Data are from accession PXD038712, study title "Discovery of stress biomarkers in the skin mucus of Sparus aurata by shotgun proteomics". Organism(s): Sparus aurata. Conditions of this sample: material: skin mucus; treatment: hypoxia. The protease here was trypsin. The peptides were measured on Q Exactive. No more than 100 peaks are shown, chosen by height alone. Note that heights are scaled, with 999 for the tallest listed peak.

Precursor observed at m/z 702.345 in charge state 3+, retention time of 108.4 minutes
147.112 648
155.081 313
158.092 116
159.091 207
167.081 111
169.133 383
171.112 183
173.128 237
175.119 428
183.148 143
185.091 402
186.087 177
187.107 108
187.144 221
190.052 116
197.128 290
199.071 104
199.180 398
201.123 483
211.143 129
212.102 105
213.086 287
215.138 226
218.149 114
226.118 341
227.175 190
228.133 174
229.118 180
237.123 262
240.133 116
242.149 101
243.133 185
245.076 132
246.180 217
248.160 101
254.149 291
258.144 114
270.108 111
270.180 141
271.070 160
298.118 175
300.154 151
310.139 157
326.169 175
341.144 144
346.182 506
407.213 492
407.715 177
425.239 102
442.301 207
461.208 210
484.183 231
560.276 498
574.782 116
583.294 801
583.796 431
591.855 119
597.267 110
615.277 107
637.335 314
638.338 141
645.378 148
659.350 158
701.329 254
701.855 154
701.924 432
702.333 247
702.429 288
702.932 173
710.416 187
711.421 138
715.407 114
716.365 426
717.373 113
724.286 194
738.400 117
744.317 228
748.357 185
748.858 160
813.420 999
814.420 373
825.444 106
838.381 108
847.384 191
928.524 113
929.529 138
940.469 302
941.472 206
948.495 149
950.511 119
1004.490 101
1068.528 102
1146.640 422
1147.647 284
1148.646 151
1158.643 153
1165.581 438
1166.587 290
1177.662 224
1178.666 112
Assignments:
mz,ion
147.112,y1 +K
246.180,y2 +V
173.128,y3++ +V
442.301,y4 +P
710.416,y7 +GPN
825.444,y8 +D
940.469,y9 +D
1068.528,y10 +Q
1165.581,y11 +P
583.294,y11++
615.277,b5
744.317,b6 +E
574.782,y11-NH3++
298.118,b2-H2O
484.183,b4-H2O
597.267,b5-H2O
270.108,internal-DGP
300.154,internal-ADL
326.169,internal-EPV
341.144,internal-PQD
159.091,imm W
583.796,y11++ isotope
711.421,y7 isotope
941.472,y9 isotope
1166.587,y11 isotope
Candidate sequences:
1) EWADLEPVPQDDGPNPVVK | 99%
Share of listed intensity explained: 26%
Organism: Sparus aurata
Observed mass: 2104.013 Da
Order not shown by the fragments: E1-L5, P7-V8, G13-N15